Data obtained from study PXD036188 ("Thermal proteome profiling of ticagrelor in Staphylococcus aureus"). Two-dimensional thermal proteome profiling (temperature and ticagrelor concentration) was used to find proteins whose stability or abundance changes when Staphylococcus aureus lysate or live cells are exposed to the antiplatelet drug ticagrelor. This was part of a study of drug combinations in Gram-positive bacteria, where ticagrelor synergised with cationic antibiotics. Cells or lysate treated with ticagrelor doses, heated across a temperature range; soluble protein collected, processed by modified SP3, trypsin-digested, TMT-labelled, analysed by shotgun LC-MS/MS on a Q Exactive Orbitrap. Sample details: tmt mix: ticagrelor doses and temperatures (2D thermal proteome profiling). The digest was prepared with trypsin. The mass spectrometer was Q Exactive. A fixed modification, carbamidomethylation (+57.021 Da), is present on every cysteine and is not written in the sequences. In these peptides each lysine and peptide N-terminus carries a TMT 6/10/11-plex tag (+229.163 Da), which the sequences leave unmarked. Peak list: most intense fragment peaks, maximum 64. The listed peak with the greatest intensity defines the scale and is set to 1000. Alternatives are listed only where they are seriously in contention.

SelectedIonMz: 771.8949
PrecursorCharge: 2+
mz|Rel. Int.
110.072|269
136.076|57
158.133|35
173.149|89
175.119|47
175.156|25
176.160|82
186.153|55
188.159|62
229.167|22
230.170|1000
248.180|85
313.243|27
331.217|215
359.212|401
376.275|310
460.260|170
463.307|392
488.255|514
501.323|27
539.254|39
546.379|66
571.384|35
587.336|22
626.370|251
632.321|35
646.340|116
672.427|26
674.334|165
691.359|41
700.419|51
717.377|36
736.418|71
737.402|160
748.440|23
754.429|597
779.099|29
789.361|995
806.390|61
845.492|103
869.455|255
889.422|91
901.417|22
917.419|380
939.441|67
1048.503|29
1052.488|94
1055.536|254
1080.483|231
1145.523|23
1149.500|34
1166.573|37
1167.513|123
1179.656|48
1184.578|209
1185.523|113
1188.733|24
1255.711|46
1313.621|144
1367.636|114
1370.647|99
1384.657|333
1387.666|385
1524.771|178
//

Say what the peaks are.
136.076  Imm-Y
230.170  cleaved tag
331.217  a1
359.212  b1
376.275  y1
460.260  a2
463.307  y2
488.255  b2
626.370  y3
646.340  a3
674.334  b3
736.418  y4-H2O
737.402  y4-NH3
754.429  y4
789.361  b4
869.455  y5
889.422  a5
917.419  b5
1052.488  a6
1055.536  y6
1080.483  b6
1149.500  b7-H2O
1166.573  y7-H2O
1167.513  b7
1184.578  y7

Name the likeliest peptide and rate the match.
EEWDQYSK
Match confidence: 99%

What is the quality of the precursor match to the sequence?
Calculated m/z: 771.8957; error: -1.0 ppm.

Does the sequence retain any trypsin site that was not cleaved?
There are none.

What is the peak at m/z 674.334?
The ion b3 accounts for m/z 674.334: the first 3 residues (EEW), charge 1+.